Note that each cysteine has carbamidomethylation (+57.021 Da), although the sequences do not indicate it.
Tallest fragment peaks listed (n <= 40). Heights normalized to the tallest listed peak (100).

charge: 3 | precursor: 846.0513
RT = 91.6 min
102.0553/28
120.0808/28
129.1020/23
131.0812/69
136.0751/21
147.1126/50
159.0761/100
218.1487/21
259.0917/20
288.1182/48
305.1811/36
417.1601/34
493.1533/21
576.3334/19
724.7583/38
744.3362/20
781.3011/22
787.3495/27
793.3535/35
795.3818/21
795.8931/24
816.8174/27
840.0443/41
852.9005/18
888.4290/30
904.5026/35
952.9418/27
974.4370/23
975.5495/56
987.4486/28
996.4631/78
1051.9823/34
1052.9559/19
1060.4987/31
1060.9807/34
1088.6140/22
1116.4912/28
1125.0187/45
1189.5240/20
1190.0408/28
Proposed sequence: SAEEQSEADSFGTALASLQTAVSAK and a calcium ion in place of two protons (+37.947 Da), position not fixed by the fragments
Probability: 90%
Other candidates: none
From protein: Maintenance of Photosystem II under High light 2 C-terminal domain-containing protein (AXG93_2528s2120, A0A176WPT9); Organism: Marchantia polymorpha; Observed mass: 2535.132 Da
Interpreted peaks: 159.0761 (b2+), 996.4631 (y20++), 131.0812 (a2+), 975.5495 (y10+), 147.1126 (y1+), 288.1182 (b3+), 1125.0187 (y22++), 840.0443 (precursor-H2O+++), 305.1811 (y3+), 904.5026 (y9+), 793.3535 (y23+++), 417.1601 (b4+), 1051.9823 (y21-NH3++), 1060.4987 (y21++), 888.4290 (y18++), 102.0553 (Imm-E), 987.4486 (y20-H2O++), 1116.4912 (y22-NH3++), 120.0808 (Imm-F), 952.9418 (y19++), 129.1020 (y1-H2O+), 1088.6140 (y11+), 218.1487 (y2+), 1189.5240 (y23++), 259.0917 (int. EE), 576.3334 (y6+), 852.9005 (y17++)

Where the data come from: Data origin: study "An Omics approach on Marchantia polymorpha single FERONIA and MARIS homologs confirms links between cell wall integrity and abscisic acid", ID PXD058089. The biological source of the sample is Marchantia polymorpha. Sample details: run type: fraction series; material: thallus with rhizoids; pooled conditions: Tak-1, Tak-2, Mpfer-1, Mpmri-1; extract: strong cation exchange fractionation; fraction: SCX fraction 5. The protease here was trypsin. MS/MS on Q Exactive Plus, fragmentation by HCD.